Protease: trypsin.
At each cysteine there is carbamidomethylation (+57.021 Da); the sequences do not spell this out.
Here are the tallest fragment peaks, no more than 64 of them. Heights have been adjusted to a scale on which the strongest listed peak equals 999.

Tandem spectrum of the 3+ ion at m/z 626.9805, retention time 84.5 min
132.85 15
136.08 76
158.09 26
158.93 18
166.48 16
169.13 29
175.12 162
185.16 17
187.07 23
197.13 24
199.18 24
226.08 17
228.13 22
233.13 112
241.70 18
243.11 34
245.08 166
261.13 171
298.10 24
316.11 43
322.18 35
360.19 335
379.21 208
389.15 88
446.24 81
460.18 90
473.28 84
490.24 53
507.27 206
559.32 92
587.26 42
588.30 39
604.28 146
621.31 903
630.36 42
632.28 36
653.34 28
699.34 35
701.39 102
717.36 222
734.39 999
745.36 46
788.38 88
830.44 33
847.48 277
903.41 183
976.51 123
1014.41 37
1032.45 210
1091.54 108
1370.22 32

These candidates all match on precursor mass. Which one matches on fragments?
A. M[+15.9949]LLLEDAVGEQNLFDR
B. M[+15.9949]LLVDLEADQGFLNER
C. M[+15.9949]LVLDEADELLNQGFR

Select C (M[+15.9949]LVLDEADELLNQGFR).

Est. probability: 0.99
Fragment annotation: 175.12 (y1+), 322.18 (y2+), 379.21 (y3+), 507.27 (y4+), 621.31 (y5+), 734.39 (y6+), 847.48 (y7+), 976.51 (y8+), 1091.54 (y9+), 261.13 (b2+), 360.19 (b3+), 473.28 (b4+), 588.30 (b5+), 788.38 (b7+), 903.41 (b8+), 1032.45 (b9+), 158.09 (y1-NH3+), 490.24 (y4-NH3+), 604.28 (y5-NH3+), 830.44 (y7-NH3+), 197.13 (b2-CH4SO+), 699.34 (b6-H2O+), 233.13 (a2+), 187.07 (int AD), 228.13 (int LN), 243.11 (int NQ), 245.08 (int DE), 298.10 (int DEA-H2O), 316.11 (int DEA)